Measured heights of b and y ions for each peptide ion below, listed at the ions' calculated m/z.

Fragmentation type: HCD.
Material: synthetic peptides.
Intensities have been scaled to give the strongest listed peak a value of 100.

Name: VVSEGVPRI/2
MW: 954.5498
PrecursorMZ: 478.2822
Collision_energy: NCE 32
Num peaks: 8
199.144 17 b2
286.176 2 b3
385.256 12 y3
484.324 2 y4
541.346 28 y5
670.388 10 y6
757.420 100 y7
856.489 8 y8

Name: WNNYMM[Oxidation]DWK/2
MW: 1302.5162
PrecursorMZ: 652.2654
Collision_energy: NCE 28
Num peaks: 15
147.113 25 y1
301.130 44 b2
333.192 69 y2
415.172 14 b3
448.219 15 y3
502.204 2 y7++
578.236 6 b4
595.254 29 y4
709.276 2 b5
726.295 48 y5
889.358 44 y6
971.339 6 b7
1003.401 100 y7
1117.444 56 y8
1157.418 6 b8

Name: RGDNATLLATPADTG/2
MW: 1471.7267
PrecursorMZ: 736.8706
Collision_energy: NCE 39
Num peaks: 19
177.087 39 y2
214.130 4 b2
292.114 10 y3
329.157 68 b3
363.151 3 y4
364.688 6 b7++
421.230 5 b8++
443.200 17 b4
460.204 85 y5
514.237 12 b5
561.251 10 y6
615.284 37 b6
728.369 100 b7
841.453 64 b8
912.490 54 b9
1013.537 35 b10
1110.590 3 b11
1181.627 3 b12
1296.654 9 b13

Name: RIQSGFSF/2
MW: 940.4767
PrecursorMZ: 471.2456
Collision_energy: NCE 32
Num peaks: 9
166.086 100 y1
253.118 57 y2
270.192 4 b2
388.706 7 b7++
398.251 14 b3
485.283 7 b4
542.305 58 b5
689.373 85 b6
776.405 53 b7

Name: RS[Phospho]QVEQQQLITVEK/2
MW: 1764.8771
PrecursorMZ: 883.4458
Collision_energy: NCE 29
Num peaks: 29
147.113 22 y1
276.155 47 y2
324.107 20 b2
375.224 33 y3
452.165 3 b3
476.271 100 y4
532.730 20 b8++
551.234 20 b4
589.272 39 b9++
589.356 26 y5
645.814 14 b10++
680.276 21 b5
696.338 26 b11++
702.440 14 y6
745.872 5 b12++
808.335 14 b6
810.393 7 b13++
830.498 10 y7
936.393 14 b7
958.557 7 y8
1064.452 25 b8
1086.615 13 y9
1177.536 25 b9
1215.658 14 y10
1290.620 60 b10
1391.668 4 b11
1442.785 6 y12
1490.736 8 b12
1619.779 11 b13

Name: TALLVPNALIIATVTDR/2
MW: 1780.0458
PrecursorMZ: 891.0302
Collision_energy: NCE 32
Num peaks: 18
173.092 12 b2
175.119 5 y1
286.176 45 b3
391.194 2 y3
399.260 22 b4
490.262 1 y4
498.329 4 b5
591.310 1 y5
642.370 2 y12++
662.347 4 y6
775.431 7 y7
888.515 5 y8
1001.599 4 y9
1072.636 2 y10
1186.679 2 y11
1283.732 100 y12
1382.800 9 y13
1495.884 3 y14

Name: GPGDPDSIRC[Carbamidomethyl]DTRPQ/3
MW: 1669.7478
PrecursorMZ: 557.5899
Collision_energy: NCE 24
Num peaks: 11
147.076 1 y1
155.081 10 b2
212.103 6 b3
327.130 34 b4
501.278 5 y4
566.780 5 y9++
585.746 1 b11++
624.294 3 y10++
672.820 100 y11++
730.333 8 y12++
758.844 49 y13++

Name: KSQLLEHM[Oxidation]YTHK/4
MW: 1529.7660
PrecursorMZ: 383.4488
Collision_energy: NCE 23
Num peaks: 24
147.113 10 y1
172.600 4 b3++
216.134 7 b2
278.131 3 y6+++
284.172 7 y2
285.684 1 b5++
344.193 48 b3
348.163 3 y5++
358.839 7 y8+++
385.219 4 y3
396.534 4 y9+++
416.692 37 y6++
457.277 58 b4
462.227 2 b11+++
468.231 9 y11+++
481.213 75 y7++
492.253 4 b8++
537.755 100 y8++
548.283 7 y4
570.361 3 b5
594.298 22 y9++
695.318 9 y5
832.377 4 y6
961.420 1 y7

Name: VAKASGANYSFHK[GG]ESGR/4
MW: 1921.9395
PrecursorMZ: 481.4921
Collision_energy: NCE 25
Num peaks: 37
171.113 8 b2
175.119 1 y1
232.140 2 y2
257.653 2 b6++
293.171 4 b7++
319.172 7 y3
345.680 5 y5++
350.193 10 b8++
354.509 1 y8+++
370.245 2 b4
408.863 9 y9+++
414.210 14 y6++
431.725 4 b9++
446.878 8 y10+++
448.215 7 y4
457.277 2 b5
470.557 2 y11+++
475.241 5 b10++
487.744 26 y7++
489.564 1 y12+++
514.298 10 b6
531.260 100 y8++
542.254 2 y14+++
584.952 34 y15+++
585.336 17 b7
608.631 72 y16+++
612.791 84 y9++
617.304 3 b12++
669.813 40 y10++
690.353 12 y5
699.378 30 b8
705.331 2 y11++
733.842 4 y12++
777.358 7 y13++
812.877 21 y14++
827.412 4 y6
862.442 2 b9